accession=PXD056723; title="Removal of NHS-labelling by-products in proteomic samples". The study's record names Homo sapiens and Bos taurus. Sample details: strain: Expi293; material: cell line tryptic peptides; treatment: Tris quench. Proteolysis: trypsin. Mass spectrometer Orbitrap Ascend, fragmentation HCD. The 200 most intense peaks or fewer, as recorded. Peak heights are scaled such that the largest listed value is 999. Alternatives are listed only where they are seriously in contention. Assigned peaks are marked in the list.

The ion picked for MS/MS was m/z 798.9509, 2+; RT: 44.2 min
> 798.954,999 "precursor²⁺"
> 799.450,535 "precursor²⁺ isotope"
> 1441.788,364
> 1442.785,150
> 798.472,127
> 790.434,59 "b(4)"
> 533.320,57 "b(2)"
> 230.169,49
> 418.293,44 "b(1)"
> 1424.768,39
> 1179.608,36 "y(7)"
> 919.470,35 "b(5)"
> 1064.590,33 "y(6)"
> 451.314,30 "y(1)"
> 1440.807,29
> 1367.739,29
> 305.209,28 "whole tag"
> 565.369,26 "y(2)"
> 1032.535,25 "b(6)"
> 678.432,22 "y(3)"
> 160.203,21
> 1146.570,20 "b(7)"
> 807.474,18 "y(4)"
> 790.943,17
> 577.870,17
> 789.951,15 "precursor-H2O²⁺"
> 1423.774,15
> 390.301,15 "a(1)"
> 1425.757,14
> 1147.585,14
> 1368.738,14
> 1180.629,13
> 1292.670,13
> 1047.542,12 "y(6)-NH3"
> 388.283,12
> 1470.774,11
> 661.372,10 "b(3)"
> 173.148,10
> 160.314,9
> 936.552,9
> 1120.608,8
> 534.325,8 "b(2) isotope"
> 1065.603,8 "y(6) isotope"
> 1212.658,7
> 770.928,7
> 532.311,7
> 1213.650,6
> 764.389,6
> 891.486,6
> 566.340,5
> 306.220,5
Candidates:
1) (+304.21)-IDQEELNK(+304.21) (99%)
Modifications: a TMTpro tag on the N-terminus and a TMTpro tag on K8; Chemical formula: C57[13C]14H119N13[15N]4O23; Calculated mass: 1595.9016 Da; Mass error: -9.0 ppm; Intensity explained: 66%; Backbone bonds with an ion: 7 of 7; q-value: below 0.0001; Precursor neutral mass: 1595.887 Da